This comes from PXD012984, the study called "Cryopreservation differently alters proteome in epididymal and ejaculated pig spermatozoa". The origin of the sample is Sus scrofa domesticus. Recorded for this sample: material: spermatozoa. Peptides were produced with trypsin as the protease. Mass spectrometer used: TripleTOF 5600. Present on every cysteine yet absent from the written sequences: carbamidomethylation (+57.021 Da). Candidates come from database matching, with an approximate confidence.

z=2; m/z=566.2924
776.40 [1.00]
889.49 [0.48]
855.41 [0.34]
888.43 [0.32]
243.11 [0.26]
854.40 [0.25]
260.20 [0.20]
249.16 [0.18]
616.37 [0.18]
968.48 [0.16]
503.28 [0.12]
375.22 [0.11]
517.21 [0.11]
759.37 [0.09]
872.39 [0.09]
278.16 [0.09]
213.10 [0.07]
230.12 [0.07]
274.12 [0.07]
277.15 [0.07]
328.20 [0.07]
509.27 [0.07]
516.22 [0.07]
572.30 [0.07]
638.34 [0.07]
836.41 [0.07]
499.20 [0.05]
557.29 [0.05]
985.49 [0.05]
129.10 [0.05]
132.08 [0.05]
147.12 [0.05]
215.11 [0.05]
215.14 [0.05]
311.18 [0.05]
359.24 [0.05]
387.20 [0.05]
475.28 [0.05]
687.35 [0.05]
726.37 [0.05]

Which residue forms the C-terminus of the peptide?
Lysine, K.

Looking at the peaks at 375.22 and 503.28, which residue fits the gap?
Gap of 128.06 observed, consistent with residue mass 128.06 for glutamine (Q).

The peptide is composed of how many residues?
Number of residues: 10.

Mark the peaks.
260.20 y2, 375.22 y3, 503.28 y4, 616.37 y5, 776.40 y6, 889.49 y7, 509.27 y8^2, 243.11 b3, 516.22 b5, 872.39 b8, 985.49 b9, 759.37 y6-NH3, 499.20 b5-NH3, 215.11 a3, 557.29 precursor-H2O^2, 274.12 internal IC, 517.21 internal CLQD

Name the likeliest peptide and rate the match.
GGQICLQDIK (99%)

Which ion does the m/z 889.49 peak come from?
The peak at m/z 889.49 is assigned to y7, which represents the last 7 residues (ICLQDIK), charge 1+.

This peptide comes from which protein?
Ferritin (FTMT, A0A8D1NHQ0), residues 137 to 146 (shared; other genes: 1).

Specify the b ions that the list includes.
b3, b5, b8 and b9.